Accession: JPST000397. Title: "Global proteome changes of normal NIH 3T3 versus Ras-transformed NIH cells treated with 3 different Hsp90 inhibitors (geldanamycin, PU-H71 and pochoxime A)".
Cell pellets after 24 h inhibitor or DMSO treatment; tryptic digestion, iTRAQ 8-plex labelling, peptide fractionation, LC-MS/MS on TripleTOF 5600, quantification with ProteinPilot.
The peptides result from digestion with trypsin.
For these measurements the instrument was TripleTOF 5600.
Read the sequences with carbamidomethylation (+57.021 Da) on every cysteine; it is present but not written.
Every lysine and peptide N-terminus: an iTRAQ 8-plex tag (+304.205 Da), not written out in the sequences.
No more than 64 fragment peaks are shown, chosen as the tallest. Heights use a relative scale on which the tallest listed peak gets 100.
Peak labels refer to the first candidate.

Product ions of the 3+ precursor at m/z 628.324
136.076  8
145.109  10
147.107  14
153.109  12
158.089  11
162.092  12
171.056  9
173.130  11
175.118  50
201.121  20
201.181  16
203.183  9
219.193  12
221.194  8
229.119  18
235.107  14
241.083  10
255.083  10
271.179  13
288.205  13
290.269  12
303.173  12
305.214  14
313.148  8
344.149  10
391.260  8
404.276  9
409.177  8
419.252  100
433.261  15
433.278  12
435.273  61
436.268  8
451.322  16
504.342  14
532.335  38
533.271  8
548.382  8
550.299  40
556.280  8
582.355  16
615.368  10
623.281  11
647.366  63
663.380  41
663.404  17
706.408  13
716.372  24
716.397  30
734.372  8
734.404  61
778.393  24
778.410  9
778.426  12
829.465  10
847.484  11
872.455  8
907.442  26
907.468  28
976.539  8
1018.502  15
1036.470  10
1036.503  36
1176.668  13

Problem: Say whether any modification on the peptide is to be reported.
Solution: No modifications to list.

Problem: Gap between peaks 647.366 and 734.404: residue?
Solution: Observed 87.038, residue mass 87.032, matched to serine (S).

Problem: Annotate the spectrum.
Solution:
| m/z | ion |
|---|---|
| 175.118 | y1 |
| 288.205 | y2 |
| 435.273 | y3 |
| 550.299 | y4 |
| 663.380 | y5 |
| 778.410 | y6 |
| 907.442 | y7 |
| 1036.503 | y8 |
| 419.252 | b1 |
| 532.335 | b2 |
| 647.366 | b3 |
| 734.404 | b4 |
| 847.484 | b5 |
| 976.539 | b6 |
| 158.089 | y1-NH3 |
| 271.179 | y2-NH3 |
| 533.271 | y4-NH3 |
| 1018.502 | y8-H2O |
| 716.397 | b4-H2O |
| 829.465 | b5-H2O |
| 391.260 | a1 |
| 504.342 | a2 |
| 706.408 | a4 |
| 173.130 | int(SL-CO) |
| 201.121 | int(SL) |
| 229.119 | int(LD) |
| 344.149 | int(DLD) |
| 305.214 | whole tag |

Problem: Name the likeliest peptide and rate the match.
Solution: NLDSLEEDLDFLR - confident

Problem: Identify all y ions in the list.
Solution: y1, y2, y3, y4, y5, y6, y7 and y8.

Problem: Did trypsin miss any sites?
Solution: Count: 0.

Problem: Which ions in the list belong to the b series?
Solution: b1, b2, b3, b4, b5 and b6.